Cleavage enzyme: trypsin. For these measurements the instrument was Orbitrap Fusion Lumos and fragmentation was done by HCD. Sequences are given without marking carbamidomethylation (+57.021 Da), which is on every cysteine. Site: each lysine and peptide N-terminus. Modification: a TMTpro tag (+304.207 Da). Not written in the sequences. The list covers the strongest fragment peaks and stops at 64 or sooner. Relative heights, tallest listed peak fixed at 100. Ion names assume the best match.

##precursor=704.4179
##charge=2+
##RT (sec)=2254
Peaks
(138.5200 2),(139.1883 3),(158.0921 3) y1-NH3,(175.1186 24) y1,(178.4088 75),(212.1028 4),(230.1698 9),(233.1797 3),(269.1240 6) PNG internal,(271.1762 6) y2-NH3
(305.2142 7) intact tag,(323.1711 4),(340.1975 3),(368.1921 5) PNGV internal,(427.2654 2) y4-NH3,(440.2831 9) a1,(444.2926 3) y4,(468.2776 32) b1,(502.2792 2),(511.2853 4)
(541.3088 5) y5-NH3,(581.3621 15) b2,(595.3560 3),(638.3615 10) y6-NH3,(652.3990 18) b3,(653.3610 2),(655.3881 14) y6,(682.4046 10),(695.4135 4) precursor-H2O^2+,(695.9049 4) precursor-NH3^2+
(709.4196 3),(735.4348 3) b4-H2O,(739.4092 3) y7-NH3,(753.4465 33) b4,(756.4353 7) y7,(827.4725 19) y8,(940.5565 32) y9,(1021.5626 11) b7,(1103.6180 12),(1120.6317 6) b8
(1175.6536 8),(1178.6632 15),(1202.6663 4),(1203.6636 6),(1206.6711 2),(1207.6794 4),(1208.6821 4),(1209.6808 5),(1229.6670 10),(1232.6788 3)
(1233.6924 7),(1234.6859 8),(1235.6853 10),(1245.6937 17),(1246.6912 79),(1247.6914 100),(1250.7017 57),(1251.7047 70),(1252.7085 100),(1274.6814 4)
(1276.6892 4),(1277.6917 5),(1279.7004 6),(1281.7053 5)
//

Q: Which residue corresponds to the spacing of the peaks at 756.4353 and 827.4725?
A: The gap equals 71.0372 and corresponds to alanine (A), which has a residue mass of 71.0371.

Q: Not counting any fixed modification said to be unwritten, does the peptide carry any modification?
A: None to report.

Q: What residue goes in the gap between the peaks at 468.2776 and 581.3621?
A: The peaks are 113.0845 apart, matching leucine or isoleucine (L/I) with residue mass 113.0841.

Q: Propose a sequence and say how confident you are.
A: YIATPNGVLR, almost certain, 99%

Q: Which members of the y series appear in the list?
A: y1, y4, y6, y7, y8 and y9.

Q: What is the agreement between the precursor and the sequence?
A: The calculated m/z comes out at 704.4176, for an error of +0.4 ppm.

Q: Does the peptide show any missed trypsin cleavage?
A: Count: 0.

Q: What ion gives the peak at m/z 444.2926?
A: Ion: y4. m/z: 444.2926. Corresponds to the last 4 residues (GVLR), charge 1+.